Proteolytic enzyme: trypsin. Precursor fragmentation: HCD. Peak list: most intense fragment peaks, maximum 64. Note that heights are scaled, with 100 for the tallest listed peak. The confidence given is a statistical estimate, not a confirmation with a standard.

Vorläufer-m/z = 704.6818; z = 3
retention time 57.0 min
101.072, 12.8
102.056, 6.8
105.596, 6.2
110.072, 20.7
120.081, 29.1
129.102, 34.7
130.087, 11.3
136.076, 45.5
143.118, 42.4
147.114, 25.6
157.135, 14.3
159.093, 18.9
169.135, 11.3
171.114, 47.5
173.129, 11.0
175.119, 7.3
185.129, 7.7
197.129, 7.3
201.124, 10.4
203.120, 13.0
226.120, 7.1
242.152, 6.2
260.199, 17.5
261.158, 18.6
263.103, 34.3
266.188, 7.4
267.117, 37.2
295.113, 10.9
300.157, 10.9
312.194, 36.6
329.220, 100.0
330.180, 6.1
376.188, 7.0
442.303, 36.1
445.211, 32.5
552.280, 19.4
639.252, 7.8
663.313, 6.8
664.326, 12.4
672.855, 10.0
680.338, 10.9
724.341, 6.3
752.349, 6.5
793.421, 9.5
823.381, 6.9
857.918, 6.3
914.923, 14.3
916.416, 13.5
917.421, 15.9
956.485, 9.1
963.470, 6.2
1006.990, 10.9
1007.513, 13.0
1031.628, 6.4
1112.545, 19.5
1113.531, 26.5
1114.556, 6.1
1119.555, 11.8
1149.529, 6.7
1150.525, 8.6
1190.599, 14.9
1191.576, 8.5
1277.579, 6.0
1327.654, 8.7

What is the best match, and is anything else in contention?
VAIDAWEHAYYLQYQNK [99%]

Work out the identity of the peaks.
171.114,b2
136.076,immonium Y
143.118,a2
129.102,y1-18
147.114,y1
110.072,immonium H
552.280,y4
159.093,immonium W
261.158,y2
1190.599,y9
914.923,y14(2+)
101.072,immonium Q
664.326,y10(2+)
1119.555,y8
130.087,y1-17
300.157,AID internal
680.338,y5
1006.990,y16(2+)
793.421,y6
956.485,y7
1327.654,y10
266.188,b3-18
663.313,y5-17
102.056,immonium E

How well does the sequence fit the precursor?
Error in ppm: +5.8 (calculated m/z 704.6777).

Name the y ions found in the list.
y1, y2, y4, y5, y6, y7, y8, y9, y10, y14 and y16.

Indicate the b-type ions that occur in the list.
b2.

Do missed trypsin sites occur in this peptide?
No missed sites.